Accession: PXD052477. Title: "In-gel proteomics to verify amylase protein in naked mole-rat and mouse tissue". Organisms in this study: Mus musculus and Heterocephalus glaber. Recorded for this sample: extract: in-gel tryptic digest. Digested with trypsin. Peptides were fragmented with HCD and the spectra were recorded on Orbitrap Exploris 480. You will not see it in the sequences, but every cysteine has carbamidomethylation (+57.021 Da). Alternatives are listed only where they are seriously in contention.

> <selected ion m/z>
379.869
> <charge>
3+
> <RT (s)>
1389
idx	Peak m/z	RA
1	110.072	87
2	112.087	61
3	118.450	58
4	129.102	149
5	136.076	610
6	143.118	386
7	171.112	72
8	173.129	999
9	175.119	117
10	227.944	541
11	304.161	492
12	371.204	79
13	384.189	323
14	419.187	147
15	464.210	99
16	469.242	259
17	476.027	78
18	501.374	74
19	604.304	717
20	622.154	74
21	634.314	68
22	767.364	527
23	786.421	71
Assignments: 112.087 is Imm-R-NH3 | 136.076 is Imm-Y | 143.118 is internal LG-CO | 171.112 is internal LG | 173.129 is a2 | 175.119 is y1 | 304.161 is y2 | 384.189 is y6 2+ | 419.187 is y3 | 464.210 is internal YGKD | 469.242 is y8 2+ | 604.304 is y5 | 767.364 is y6
Peptide candidates:
  SLGLYGKDQ(deam)R [firm, 99%]
Modified residues: deamidation on Q9 | Monoisotopic mass: 1136.5826 Da | Neutral mass: 1136.585 Da | Order taken from the database: S1-L2, G3-L4, G6-K7